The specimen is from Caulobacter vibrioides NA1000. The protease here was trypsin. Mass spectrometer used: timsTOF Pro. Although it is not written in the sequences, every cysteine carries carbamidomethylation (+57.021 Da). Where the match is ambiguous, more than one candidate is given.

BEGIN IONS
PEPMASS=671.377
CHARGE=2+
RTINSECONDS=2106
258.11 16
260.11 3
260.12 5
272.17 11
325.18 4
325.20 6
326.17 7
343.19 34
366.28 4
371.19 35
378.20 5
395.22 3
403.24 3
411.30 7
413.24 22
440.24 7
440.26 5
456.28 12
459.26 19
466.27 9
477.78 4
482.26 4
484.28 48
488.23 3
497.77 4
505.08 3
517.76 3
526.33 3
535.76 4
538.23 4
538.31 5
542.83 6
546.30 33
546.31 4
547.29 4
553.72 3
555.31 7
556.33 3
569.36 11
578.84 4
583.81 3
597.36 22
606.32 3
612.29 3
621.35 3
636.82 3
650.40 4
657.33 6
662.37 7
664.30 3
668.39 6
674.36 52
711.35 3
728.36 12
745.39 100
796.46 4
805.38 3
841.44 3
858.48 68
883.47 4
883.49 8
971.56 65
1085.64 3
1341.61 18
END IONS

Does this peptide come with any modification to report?
No reportable modification.

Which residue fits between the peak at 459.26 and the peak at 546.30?
The match is serine (S): gap 87.04, residue mass 87.03.

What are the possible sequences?
1. ADAILLAQSGLNR | secure

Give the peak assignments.
mz,ion
459.26,y4
546.30,y5
674.36,y6
745.39,y7
858.48,y8
971.56,y9
542.83,y10++
258.11,b3
371.19,b4
484.28,b5
597.36,b6
668.39,b7
796.46,b8
883.49,b9
657.33,y6-NH3
728.36,y7-NH3
841.44,y8-NH3
466.27,b5-H2O
456.28,a5
569.36,a6
662.37,p-H2O++
411.30,internal AILL
413.24,internal DAIL

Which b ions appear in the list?
b3, b4, b5, b6, b7, b8 and b9.

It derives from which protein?
Porphobilinogen deaminase (hemC, B8GXG1), residues 175 to 187.